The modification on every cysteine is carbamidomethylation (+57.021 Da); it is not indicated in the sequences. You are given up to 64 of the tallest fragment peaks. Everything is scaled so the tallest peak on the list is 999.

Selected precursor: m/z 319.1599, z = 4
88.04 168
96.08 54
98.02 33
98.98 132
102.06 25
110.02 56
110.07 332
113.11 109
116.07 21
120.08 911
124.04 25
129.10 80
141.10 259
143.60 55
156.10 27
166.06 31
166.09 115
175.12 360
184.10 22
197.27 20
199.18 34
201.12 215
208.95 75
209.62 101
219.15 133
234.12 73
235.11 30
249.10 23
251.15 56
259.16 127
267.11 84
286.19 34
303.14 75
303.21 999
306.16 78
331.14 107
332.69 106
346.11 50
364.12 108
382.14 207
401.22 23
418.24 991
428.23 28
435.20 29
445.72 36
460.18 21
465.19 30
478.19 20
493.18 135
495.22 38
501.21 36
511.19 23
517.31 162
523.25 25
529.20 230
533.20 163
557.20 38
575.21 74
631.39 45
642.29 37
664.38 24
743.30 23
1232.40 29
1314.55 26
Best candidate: DIHEDFVDKR (prob. 99%)
PTMs: none; Precursor mass error: +0.5 ppm; Matched intensity: 67%; Cleavages seen: 7 of 9; Protein: Squalene synthase (SMACR_07413, A0A8S8ZKQ9); Protein positions: 229-238; Protein's organism: Sordaria macrospora; Precursor neutral mass: 1272.610 Da
Interpreted peaks:
| m/z | ion |
|---|---|
| 303.21 | y2 |
| 418.24 | y3 |
| 120.08 | Imm-F |
| 175.12 | y1 |
| 110.07 | Imm-H |
| 529.20 | HEDF internal |
| 201.12 | a2 |
| 382.14 | HED internal |
| 517.31 | y4 |
| 259.16 | y4²⁺ |
| 364.12 | HED-H2O internal |
| 332.69 | y5²⁺ |
| 209.62 | y3²⁺ |
| 267.11 | HE internal |
| 251.15 | IH internal |
| 143.60 | y2-NH3²⁺ |
| 495.22 | b4 |
| 445.72 | y7-H2O²⁺ |
| 286.19 | y2-NH3 |
| 523.25 | y8²⁺ |
| 102.06 | Imm-E |
| 664.38 | y5 |
| 249.10 | HE-H2O internal |
| 401.22 | y3-NH3 |

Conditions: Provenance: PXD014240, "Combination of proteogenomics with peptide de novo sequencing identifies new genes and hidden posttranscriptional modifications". Organism: Sordaria macrospora. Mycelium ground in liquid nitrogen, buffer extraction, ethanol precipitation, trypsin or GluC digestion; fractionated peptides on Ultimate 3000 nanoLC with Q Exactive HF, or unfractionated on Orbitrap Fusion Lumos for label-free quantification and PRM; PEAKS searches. The sample: strain: R19027 (wild type); genotype: wild type; genome: PRJNA391581; material: mycelium; time: 7 days; medium: BMM liquid medium; method: trypsin digestion, pH 8. Cleavage enzyme: trypsin.